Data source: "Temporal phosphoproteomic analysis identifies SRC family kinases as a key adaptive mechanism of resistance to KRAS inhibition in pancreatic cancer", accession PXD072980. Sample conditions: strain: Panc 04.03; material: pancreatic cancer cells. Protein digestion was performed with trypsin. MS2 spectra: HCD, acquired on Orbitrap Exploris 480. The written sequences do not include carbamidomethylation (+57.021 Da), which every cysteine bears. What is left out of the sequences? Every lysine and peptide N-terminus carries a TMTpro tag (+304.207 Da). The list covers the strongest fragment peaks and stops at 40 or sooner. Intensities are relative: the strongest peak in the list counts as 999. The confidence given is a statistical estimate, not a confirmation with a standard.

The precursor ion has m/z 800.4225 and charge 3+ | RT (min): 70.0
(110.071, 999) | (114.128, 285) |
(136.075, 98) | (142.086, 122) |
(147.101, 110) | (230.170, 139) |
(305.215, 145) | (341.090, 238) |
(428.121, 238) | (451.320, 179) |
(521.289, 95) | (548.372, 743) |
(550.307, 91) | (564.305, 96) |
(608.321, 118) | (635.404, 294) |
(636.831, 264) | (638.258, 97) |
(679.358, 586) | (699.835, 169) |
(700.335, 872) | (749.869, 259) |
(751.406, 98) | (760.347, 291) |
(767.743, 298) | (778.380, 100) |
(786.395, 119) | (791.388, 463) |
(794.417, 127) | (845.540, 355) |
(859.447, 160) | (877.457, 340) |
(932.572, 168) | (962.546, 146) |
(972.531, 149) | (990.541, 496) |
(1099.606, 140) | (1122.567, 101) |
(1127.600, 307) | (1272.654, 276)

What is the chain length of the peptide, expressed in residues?
It contains 16 residues.

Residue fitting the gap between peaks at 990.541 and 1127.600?
The two peaks differ by 137.059; this matches histidine (H), residue mass 137.059.

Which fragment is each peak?
451.320 is y1 +K | 548.372 is y2 +P | 635.404 is y3 +S | 845.540 is y5 +PL | 932.572 is y6 +S | 1272.654 is y8 +PY[+79.9663] | 636.831 is y8^2 | 521.289 is b2 +SE | 608.321 is b3 +S | 679.358 is b4 +A | 877.457 is b6 +PT | 990.541 is b7 +L | 1127.600 is b8 +H | 564.305 is b8^2 | 859.447 is b6-H2O | 972.531 is b7-H2O | 962.546 is a7 | 1099.606 is a8 | 794.417 is p-H2O^3 | 341.090 is PY[+79.9663] internal | 428.121 is PY[+79.9663]S internal | 638.258 is PY[+79.9663]SPL internal | 110.071 is imm H | 136.075 is imm Y | 305.215 is whole tag

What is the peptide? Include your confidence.
* SESAPTLHPY[+79.9663]SPLSPK [firm, 98%]

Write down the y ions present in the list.
y1, y2, y3, y5, y6 and y8.

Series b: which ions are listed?
b2, b3, b4, b6, b7 and b8.

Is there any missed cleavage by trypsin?
The peptide contains none.